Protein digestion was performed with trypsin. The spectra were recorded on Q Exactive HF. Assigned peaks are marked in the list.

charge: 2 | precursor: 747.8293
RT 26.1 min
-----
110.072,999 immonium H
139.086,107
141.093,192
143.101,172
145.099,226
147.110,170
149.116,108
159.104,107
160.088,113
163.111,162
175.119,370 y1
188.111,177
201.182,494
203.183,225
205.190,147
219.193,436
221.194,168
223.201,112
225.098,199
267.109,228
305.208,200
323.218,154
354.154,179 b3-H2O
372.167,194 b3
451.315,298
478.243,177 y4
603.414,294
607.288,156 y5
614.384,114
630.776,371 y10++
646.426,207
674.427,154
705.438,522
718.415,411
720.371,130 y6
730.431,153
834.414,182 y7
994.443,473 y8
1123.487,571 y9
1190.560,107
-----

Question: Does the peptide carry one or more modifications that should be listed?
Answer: Yes, this peptide carries carbamidomethylation on C5.

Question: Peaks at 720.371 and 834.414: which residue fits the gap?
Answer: Difference 114.043, in line with asparagine (N) (residue mass 114.043).

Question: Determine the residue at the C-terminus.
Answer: Arginine, symbol R.

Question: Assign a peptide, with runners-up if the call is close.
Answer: FSHEC[Carbamidomethyl]NLEMTAR
Estimated confidence: 0.99
Close rivals: none in contention

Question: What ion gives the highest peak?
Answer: The annotation at m/z 110.072 is immonium H, which stands for the immonium ion of histidine.

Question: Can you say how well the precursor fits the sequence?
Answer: Theory gives m/z 747.8268; the error is then +3.3 ppm.